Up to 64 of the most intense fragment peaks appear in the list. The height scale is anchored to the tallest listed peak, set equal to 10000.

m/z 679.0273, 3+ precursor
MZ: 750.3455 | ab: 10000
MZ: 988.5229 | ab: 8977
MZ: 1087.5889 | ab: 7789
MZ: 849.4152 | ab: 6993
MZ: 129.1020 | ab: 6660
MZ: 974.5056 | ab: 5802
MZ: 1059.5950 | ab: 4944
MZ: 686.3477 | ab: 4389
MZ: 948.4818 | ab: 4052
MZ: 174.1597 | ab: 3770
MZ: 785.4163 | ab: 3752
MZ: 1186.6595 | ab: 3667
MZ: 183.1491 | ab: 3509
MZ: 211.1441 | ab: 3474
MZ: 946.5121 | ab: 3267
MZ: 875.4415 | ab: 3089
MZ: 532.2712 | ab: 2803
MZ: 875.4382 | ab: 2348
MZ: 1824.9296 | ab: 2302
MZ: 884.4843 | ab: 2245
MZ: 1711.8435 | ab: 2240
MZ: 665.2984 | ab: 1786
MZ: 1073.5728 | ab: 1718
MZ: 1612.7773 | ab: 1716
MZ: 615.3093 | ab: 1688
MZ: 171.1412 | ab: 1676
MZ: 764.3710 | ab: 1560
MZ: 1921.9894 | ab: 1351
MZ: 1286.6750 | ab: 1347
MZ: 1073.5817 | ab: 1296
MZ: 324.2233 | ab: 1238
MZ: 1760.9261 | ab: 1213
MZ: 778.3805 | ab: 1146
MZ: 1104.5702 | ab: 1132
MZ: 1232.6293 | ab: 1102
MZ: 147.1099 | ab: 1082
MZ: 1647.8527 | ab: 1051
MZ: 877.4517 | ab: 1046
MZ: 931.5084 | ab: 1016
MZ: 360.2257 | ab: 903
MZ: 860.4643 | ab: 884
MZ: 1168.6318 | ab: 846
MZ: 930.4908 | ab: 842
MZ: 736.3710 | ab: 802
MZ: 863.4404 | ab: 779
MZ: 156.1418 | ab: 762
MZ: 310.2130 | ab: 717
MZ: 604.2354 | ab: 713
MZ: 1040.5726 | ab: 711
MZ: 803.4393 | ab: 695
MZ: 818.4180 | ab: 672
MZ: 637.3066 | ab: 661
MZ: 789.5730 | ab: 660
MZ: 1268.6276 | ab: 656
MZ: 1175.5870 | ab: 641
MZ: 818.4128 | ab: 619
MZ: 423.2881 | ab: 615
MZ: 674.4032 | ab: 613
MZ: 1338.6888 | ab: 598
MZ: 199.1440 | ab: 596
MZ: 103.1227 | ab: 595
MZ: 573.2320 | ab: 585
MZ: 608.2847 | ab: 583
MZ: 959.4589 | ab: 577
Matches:
#1 LPLVGGHEGAGVVVAM[Oxidation]GDNVK | very strong, 99%
Mods: oxidation on M16
Theoretical neutral mass: 2034.0568 Da
Precursor error: +1.6 ppm
Share of listed intensity explained: 70%
Bonds covered: 16 of 20
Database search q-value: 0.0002
Observed mass: 2034.060 Da
Ion assignments:
MZ: 750.3455 | ab: 10000 | id: y7
MZ: 988.5229 | ab: 8977 | id: b11
MZ: 1087.5889 | ab: 7789 | id: b12
MZ: 849.4152 | ab: 6993 | id: y8
MZ: 129.1020 | ab: 6660 | id: y1-H2O
MZ: 974.5056 | ab: 5802 | id: unknown
MZ: 1059.5950 | ab: 4944 | id: a12
MZ: 686.3477 | ab: 4389 | id: y7-CH4SO
MZ: 948.4818 | ab: 4052 | id: y9
MZ: 174.1597 | ab: 3770 | id: unknown
MZ: 785.4163 | ab: 3752 | id: y8-CH4SO
MZ: 1186.6595 | ab: 3667 | id: b13
MZ: 183.1491 | ab: 3509 | id: a2
MZ: 211.1441 | ab: 3474 | id: b2
MZ: 946.5121 | ab: 3267 | id: unknown
MZ: 875.4415 | ab: 3089 | id: unknown
MZ: 532.2712 | ab: 2803 | id: y5
MZ: 875.4382 | ab: 2348 | id: unknown
MZ: 1824.9296 | ab: 2302 | id: y19
MZ: 884.4843 | ab: 2245 | id: y9-CH4SO
MZ: 1711.8435 | ab: 2240 | id: y18
MZ: 665.2984 | ab: 1786 | id: unknown
MZ: 1073.5728 | ab: 1718 | id: unknown
MZ: 1612.7773 | ab: 1716 | id: y17
MZ: 615.3093 | ab: 1688 | id: y6-CH4SO
MZ: 171.1412 | ab: 1676 | id: unknown
MZ: 764.3710 | ab: 1560 | id: unknown
MZ: 1921.9894 | ab: 1351 | id: y20
MZ: 1286.6750 | ab: 1347 | id: unknown
MZ: 1073.5817 | ab: 1296 | id: unknown
MZ: 324.2233 | ab: 1238 | id: unknown
MZ: 1760.9261 | ab: 1213 | id: y19-CH4SO
MZ: 778.3805 | ab: 1146 | id: y16^2
MZ: 1104.5702 | ab: 1132 | id: y11
MZ: 1232.6293 | ab: 1102 | id: y13
MZ: 147.1099 | ab: 1082 | id: y1
MZ: 1647.8527 | ab: 1051 | id: y18-CH4SO
MZ: 877.4517 | ab: 1046 | id: unknown
MZ: 931.5084 | ab: 1016 | id: b10
MZ: 360.2257 | ab: 903 | id: y3
MZ: 860.4643 | ab: 884 | id: b9
MZ: 1168.6318 | ab: 846 | id: y13-CH4SO
MZ: 930.4908 | ab: 842 | id: unknown
MZ: 736.3710 | ab: 802 | id: unknown
MZ: 863.4404 | ab: 779 | id: unknown
MZ: 156.1418 | ab: 762 | id: unknown
MZ: 310.2130 | ab: 717 | id: internal PLV
MZ: 604.2354 | ab: 713 | id: unknown
MZ: 1040.5726 | ab: 711 | id: y11-CH4SO
MZ: 803.4393 | ab: 695 | id: b8
MZ: 818.4180 | ab: 672 | id: unknown
MZ: 637.3066 | ab: 661 | id: unknown
MZ: 789.5730 | ab: 660 | id: unknown
MZ: 1268.6276 | ab: 656 | id: unknown
MZ: 1175.5870 | ab: 641 | id: unknown
MZ: 818.4128 | ab: 619 | id: unknown
MZ: 423.2881 | ab: 615 | id: unknown
MZ: 674.4032 | ab: 613 | id: b7
MZ: 1338.6888 | ab: 598 | id: unknown
MZ: 199.1440 | ab: 596 | id: internal VV
MZ: 103.1227 | ab: 595 | id: unknown
MZ: 573.2320 | ab: 585 | id: unknown
MZ: 608.2847 | ab: 583 | id: unknown
MZ: 959.4589 | ab: 577 | id: unknown

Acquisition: Protease: trypsin.